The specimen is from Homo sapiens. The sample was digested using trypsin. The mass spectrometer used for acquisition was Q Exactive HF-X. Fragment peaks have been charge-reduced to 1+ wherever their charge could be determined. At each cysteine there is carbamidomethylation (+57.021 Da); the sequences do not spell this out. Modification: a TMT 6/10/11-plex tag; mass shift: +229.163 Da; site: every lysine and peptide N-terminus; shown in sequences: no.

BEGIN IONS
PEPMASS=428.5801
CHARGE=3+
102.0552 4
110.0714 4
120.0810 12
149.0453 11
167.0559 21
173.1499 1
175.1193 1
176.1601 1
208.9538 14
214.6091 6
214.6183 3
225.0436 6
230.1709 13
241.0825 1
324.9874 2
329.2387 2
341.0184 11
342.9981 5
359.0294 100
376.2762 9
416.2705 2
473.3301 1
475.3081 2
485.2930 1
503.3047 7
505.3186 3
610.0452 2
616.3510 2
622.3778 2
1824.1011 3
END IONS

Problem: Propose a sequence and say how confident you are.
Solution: VSSFEEK 98%

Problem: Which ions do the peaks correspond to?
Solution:
cleaved tag: 230.1709
F immonium: 120.0810
y1: 376.2762
b3: 503.3047
E immonium: 102.0552
y2: 505.3186
b1: 329.2387
y3-18: 616.3510
b2: 416.2705
a3: 475.3081
b3-18: 485.2930

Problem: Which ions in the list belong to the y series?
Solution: y1 and y2.

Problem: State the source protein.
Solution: Malate dehydrogenase, mitochondrial (MDH2, P40926), residues 308 to 314.

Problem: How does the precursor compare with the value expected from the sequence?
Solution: By calculation the m/z is 428.5798, which means an error of +0.8 ppm.

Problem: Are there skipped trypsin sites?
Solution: Count: 0.